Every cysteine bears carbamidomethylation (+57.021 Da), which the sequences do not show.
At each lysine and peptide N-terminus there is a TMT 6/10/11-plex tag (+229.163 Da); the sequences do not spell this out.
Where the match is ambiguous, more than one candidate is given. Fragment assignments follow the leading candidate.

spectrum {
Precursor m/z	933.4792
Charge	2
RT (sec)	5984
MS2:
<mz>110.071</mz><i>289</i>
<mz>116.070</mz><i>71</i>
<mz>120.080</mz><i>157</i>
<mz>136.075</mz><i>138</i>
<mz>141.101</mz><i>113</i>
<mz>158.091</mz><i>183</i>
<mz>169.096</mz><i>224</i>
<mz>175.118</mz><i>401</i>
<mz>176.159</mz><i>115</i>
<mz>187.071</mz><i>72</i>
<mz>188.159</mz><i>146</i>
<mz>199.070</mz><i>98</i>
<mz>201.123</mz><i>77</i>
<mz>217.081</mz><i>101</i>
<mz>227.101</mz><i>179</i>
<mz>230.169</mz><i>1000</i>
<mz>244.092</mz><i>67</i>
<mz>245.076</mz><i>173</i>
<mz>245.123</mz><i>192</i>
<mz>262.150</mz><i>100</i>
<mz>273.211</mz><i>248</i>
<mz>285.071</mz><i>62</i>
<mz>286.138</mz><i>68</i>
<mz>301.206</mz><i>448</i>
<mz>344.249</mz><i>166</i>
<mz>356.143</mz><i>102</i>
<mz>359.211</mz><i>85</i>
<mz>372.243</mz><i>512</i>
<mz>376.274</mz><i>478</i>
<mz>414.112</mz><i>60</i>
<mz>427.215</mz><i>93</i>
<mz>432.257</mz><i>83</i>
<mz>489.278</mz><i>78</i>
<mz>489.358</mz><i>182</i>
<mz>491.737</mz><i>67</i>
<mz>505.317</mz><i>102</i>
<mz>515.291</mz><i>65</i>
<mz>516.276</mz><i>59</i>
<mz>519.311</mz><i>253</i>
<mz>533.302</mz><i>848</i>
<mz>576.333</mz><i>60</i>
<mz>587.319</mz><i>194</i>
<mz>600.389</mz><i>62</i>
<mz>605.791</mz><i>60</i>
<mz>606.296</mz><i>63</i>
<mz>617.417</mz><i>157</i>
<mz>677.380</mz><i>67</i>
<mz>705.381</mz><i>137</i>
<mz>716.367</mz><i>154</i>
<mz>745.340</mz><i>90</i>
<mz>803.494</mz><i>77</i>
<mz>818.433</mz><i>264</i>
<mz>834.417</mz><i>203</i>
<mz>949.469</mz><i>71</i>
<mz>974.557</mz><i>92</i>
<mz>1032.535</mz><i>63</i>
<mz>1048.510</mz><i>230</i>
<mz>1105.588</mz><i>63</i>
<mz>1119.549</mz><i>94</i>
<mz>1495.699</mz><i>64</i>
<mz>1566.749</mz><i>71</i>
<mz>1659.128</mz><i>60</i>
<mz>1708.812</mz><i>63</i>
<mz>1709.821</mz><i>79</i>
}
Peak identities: 120.080 is F immonium; 158.091 is y1-NH3; 175.118 is y1; 187.071 is int(GE); 199.070 is int(DT-H2O); 201.123 is int(IS); 217.081 is int(DT); 230.169 is whole tag; 245.123 is y2-NH3; 262.150 is y2; 273.211 is a1; 286.138 is int(VDA); 301.206 is b1; 344.249 is a2; 372.243 is b2; 432.257 is y4; 515.291 is y5-H2O; 516.276 is y5-NH3; 519.311 is b3; 533.302 is y5; 576.333 is b4; 677.380 is a5; 705.381 is b5; 818.433 is y8; 834.417 is b6; 1032.535 is y10; 1048.510 is b8; 1119.549 is b9
Best match: AAFGEEVDAVDTGISR
Confidence in the match: confident
Alternative assignments: none
Molecular formula: C77[13C]4H129N20[15N]O29 | Theoretical neutral mass: 1864.9370 Da | Error: +3.7 ppm | Bonds covered: 12 of 15 | Protein match: DNA fragmentation factor subunit alpha (DFFA, O00273) | Position in protein: 214-229 | Residues whose order the peaks leave open: V7-D8, V10-D11, G13-I14

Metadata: Sample origin: Homo sapiens. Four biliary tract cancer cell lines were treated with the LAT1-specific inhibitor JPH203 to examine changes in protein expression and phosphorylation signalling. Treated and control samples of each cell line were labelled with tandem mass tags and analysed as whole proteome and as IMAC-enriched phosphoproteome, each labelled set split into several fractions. Sample conditions: strain: KKU-213; material: biliary tract cancer cells; extract: whole proteome. Digestion was done with trypsin. MS instrument: Q Exactive.